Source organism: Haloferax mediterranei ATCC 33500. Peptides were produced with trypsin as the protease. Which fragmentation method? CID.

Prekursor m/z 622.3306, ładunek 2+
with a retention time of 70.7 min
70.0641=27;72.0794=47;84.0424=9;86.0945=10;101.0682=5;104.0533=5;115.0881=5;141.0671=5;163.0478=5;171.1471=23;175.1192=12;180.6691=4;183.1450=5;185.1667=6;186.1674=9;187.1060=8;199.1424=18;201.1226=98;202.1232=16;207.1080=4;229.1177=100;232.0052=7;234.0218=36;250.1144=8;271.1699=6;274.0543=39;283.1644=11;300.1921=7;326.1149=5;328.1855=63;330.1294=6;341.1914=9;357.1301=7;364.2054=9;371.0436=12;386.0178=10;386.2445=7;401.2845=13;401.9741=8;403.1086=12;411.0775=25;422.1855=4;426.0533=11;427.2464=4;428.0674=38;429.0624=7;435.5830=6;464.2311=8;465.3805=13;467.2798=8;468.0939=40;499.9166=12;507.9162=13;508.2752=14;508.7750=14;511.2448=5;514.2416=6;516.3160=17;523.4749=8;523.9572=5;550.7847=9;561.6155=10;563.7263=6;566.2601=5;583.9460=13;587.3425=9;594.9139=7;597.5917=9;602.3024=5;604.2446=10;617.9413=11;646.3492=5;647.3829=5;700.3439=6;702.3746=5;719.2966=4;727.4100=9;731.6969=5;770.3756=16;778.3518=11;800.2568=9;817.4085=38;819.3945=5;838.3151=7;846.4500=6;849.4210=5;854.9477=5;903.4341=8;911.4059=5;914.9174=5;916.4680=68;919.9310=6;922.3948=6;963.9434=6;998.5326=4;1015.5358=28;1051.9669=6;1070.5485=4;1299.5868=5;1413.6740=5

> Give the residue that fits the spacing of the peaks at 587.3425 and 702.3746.
Observed difference: 115.0321. Matching residue: aspartate (D). Residue mass: 115.0269.

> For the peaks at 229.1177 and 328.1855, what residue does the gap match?
The residue mass of valine (V) is 99.0684, which matches the gap of 99.0678.

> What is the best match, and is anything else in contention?
DIVVDDADLLR (99%)

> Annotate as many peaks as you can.
72.0794 = V immonium | 86.0945 = L/I immonium | 175.1192 = y1 | 201.1226 = a2 | 229.1177 = b2 | 300.1921 = a3 | 328.1855 = b3 | 330.1294 = VDD internal | 401.2845 = y3 | 508.2752 = y9^2+ | 508.7750 = y9^2+ isotope | 516.3160 = y4 | 587.3425 = y5 | 702.3746 = y6 | 817.4085 = y7 | 916.4680 = y8 | 1015.5358 = y9

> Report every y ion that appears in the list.
y1, y3, y4, y5, y6, y7, y8 and y9.

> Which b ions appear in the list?
b2 and b3.

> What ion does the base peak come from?
Ion: b2. m/z: 229.1177. Corresponds to the first 2 residues (DI), charge 1+.

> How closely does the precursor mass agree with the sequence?
The deviation from the calculated m/z of 622.3301 is +0.9 ppm.